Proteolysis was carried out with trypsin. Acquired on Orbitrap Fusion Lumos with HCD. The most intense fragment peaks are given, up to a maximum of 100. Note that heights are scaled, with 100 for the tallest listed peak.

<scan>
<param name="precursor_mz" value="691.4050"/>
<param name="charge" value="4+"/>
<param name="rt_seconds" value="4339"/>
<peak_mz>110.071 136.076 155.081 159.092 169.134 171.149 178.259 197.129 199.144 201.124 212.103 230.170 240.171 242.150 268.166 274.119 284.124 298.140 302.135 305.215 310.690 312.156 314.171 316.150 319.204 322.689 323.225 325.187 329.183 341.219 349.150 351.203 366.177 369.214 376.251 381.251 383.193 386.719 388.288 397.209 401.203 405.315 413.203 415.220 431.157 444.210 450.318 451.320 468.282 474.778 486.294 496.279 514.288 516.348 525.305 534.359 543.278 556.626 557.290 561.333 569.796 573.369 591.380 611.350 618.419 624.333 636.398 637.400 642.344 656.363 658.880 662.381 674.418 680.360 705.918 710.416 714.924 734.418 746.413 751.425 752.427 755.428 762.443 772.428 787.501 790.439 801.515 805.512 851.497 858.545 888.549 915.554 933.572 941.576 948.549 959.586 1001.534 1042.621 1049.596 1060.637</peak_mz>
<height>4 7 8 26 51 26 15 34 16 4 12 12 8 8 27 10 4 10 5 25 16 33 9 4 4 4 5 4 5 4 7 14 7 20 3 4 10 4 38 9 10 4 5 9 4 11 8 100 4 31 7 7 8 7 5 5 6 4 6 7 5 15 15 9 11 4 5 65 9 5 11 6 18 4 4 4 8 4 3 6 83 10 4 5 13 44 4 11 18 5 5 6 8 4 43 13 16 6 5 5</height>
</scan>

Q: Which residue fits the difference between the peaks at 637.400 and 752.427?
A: Gap 115.027: aspartate (D), residue mass 115.027.

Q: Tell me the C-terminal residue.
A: Lysine, symbol K.

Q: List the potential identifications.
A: VVDSLQLTGTK(tmtpro)PVATPVDWK(tmtpro), very strong, 99%

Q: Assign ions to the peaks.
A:
- 159.092: imm W
- 169.134: int. PV-CO
- 171.149: a2
- 197.129: int. PV
- 199.144: b2
- 201.124: int. SL
- 242.150: int. LQ
- 268.166: int. PVA
- 284.124: int. VDS-H2O
- 298.140: int. DSL-H2O
- 302.135: int. VDS
- 305.215: tag ion
- 310.690: y2-NH3++
- 312.156: int. PVD
- 314.171: b3
- 316.150: int. DSL
- 319.204: y2++
- 329.183: int. SLQ
- 369.214: int. PVAT
- 383.193: b4-H2O
- 401.203: b4
- 413.203: int. TPVD
- 415.220: int. VDSL
- 444.210: int. DSLQ
- 451.320: y1
- 474.778: y5++
- 486.294: a5
- 496.279: b5-H2O
- 514.288: b5
- 516.348: int. TK(tmtpro)-H2O
- 525.305: y6++
- 534.359: int. TK(tmtpro)
- 573.369: int. GTK(tmtpro)-H2O
- 591.380: int. GTK(tmtpro)
- 624.333: b6-H2O
- 637.400: y2
- 642.344: b6
- 658.880: y9++
- 714.924: b11-H2O++
- 734.418: y3-H2O
- 752.427: y3
- 755.428: b7
- 851.497: y4
- 948.549: y5
- 1049.596: y6

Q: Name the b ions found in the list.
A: b2, b3, b4, b5, b6 and b7.

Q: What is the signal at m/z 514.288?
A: m/z 514.288, ion b5, the first 5 residues (VVDSL), charge 1+.